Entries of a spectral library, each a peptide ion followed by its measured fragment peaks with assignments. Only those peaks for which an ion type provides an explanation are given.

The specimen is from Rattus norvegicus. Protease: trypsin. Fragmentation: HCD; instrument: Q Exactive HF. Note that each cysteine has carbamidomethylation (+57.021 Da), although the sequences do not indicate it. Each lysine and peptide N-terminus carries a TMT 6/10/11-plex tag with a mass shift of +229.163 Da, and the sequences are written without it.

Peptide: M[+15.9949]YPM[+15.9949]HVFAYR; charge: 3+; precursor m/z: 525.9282
- 110.072 / 100 = imm(H)
- 136.076 / 21 = imm(Y)
- 158.093 / 3 = y1-NH3
- 175.119 / 11 = y1
- 230.171 / 20 = cleaved tag
- 396.711 / 3 = y6^2
- 476.271 / 5 = b2-CH4SO
- 540.270 / 9 = b2
- 556.288 / 21 = y4
- 655.358 / 15 = y5
- 720.363 / 6 = b4-CH4SO
- 784.357 / 3 = b4
- 792.415 / 6 = y6
Match confidence: firm, 98%

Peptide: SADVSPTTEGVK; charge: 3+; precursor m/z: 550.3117
- 102.056 / 13 = imm(E)
- 230.171 / 44 = cleaved tag
- 376.275 / 100 = y1
- 475.346 / 16 = y2
- 503.267 / 36 = b3
- 532.367 / 65 = y3
- 602.337 / 39 = b4
- 661.402 / 20 = y4
- 671.353 / 23 = b5-H2O
- 689.367 / 90 = b5
- 762.453 / 13 = y5
- 887.479 / 8 = b7
Match confidence: firm, 99%

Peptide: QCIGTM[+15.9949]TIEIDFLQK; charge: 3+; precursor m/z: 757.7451
- 101.072 / 13 = imm(Q)
- 102.055 / 13 = imm(E)
- 104.053 / 10 = imm(M)
- 120.081 / 44 = imm(F)
- 230.171 / 52 = cleaved tag
- 376.276 / 100 = y1
- 487.314 / 14 = y2-NH3
- 504.336 / 74 = y2
- 518.258 / 10 = b2
- 617.420 / 38 = y3
- 631.336 / 22 = b3
- 688.373 / 13 = b4
- 764.491 / 25 = y4
- 789.413 / 20 = b5
- 879.517 / 31 = y5
- 936.444 / 17 = b6
- 1019.488 / 16 = b7-H2O
- 1037.498 / 21 = b7
- 1121.636 / 17 = y7
- 1150.586 / 10 = b8
- 1279.626 / 10 = b9
Match confidence: firm, 99%

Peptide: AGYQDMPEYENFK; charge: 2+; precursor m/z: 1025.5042
- 230.170 / 60 = cleaved tag
- 273.212 / 9 = a1
- 301.208 / 21 = b1
- 358.228 / 11 = b2
- 376.276 / 36 = y1
- 493.297 / 9 = a3
- 506.319 / 7 = y2-NH3
- 521.292 / 18 = b3
- 523.345 / 15 = y2
- 621.356 / 5 = a4
- 637.388 / 22 = y3
- 649.353 / 17 = b4
- 749.404 / 70 = y4-NH3
- 764.379 / 100 = b5
- 766.430 / 11 = y4
- 867.425 / 6 = a6
- 895.419 / 39 = b6
- 929.498 / 15 = y5
- 1016.494 / 17 = p-H2O^2
- 1016.992 / 32 = p-NH3^2
- 1058.527 / 4 = y6
- 1121.511 / 12 = b8
- 1155.590 / 47 = y7
- 1284.582 / 4 = b9
- 1286.631 / 41 = y8
- 1401.661 / 10 = y9
- 1413.622 / 9 = b10
- 1527.671 / 6 = b11
- 1529.729 / 6 = y10
- 1674.731 / 4 = b12
- 1692.769 / 6 = y11
- 1749.812 / 6 = y12
Match confidence: firm, 99%

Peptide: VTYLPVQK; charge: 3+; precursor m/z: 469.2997
- 101.072 / 6 = imm(Q)
- 136.076 / 18 = imm(Y)
- 169.134 / 44 = int(PV-CO)
- 197.129 / 16 = int(PV)
- 230.171 / 36 = cleaved tag
- 244.160 / 4 = y2-NH3^2
- 301.246 / 6 = a1
- 325.190 / 4 = int(PVQ)
- 329.240 / 13 = b1
- 350.731 / 12 = y4^2
- 376.277 / 55 = y1
- 412.278 / 4 = b2-H2O
- 430.287 / 37 = b2
- 486.323 / 6 = y2-H2O
- 487.309 / 27 = y2-NH3
- 504.335 / 100 = y2
- 565.355 / 19 = a3
- 575.341 / 13 = b3-H2O
- 593.351 / 97 = b3
- 603.404 / 28 = y3
- 678.441 / 13 = a4
- 700.457 / 29 = y4
- 706.435 / 78 = b4
Match confidence: firm, 99%